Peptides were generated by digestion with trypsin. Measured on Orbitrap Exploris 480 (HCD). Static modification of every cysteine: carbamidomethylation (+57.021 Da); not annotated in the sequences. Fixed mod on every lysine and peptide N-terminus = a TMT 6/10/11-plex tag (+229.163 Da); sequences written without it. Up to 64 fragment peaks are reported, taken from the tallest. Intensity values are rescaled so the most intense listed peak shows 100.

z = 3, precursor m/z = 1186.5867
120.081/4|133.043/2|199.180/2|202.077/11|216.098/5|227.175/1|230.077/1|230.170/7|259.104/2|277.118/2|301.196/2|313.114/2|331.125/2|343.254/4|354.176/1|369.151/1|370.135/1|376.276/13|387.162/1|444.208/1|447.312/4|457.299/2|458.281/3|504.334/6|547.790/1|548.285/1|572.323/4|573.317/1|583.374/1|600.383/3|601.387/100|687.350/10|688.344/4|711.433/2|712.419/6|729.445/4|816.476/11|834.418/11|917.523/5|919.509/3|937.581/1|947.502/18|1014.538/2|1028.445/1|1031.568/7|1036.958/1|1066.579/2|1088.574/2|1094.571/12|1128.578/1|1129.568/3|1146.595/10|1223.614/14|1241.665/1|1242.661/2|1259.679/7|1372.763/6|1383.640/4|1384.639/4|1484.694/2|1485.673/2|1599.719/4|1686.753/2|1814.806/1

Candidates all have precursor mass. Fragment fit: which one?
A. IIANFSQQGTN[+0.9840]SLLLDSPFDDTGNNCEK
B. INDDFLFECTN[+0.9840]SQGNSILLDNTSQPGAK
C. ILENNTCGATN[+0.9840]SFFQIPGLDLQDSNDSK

Option B: INDDFLFECTN[+0.9840]SQGNSILLDNTSQPGAK. Per candidate, the matched b and y ions number 2 for A, 25 for B and 2 for C.

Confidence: 0.95
Matched peaks: 120.081 is imm. F, 133.043 is imm. C(cam), 199.180 is internal IL-CO, 216.098 is internal SQ, 227.175 is internal IL, 230.077 is internal ND, 230.170 is tag ion, 259.104 is internal GNS, 277.118 is internal FE, 301.196 is y4^2, 313.114 is internal N[+0.9840]SQ-H2O, 331.125 is internal N[+0.9840]SQ, 343.254 is b1, 354.176 is internal QPGA, 376.276 is y1, 387.162 is internal SQGN, 444.208 is internal LDNT, 447.312 is y2, 457.299 is b2, 504.334 is y3, 572.323 is b3, 583.374 is y4-H2O, 601.387 is y4, 687.350 is b4, 712.419 is y5-NH3, 729.445 is y5, 816.476 is y6, 834.418 is b5, 917.523 is y7, 919.509 is a6, 947.502 is b6, 1014.538 is y8-NH3, 1031.568 is y8, 1066.579 is a7, 1094.571 is b7, 1128.578 is y9-H2O, 1129.568 is y9-NH3, 1146.595 is y9, 1223.614 is b8, 1241.665 is y10-H2O, 1242.661 is y10-NH3, 1259.679 is y10, 1372.763 is y11, 1383.640 is b9, 1384.639 is b9 isotope, 1484.694 is b10, 1599.719 is b11, 1686.753 is b12, 1814.806 is b13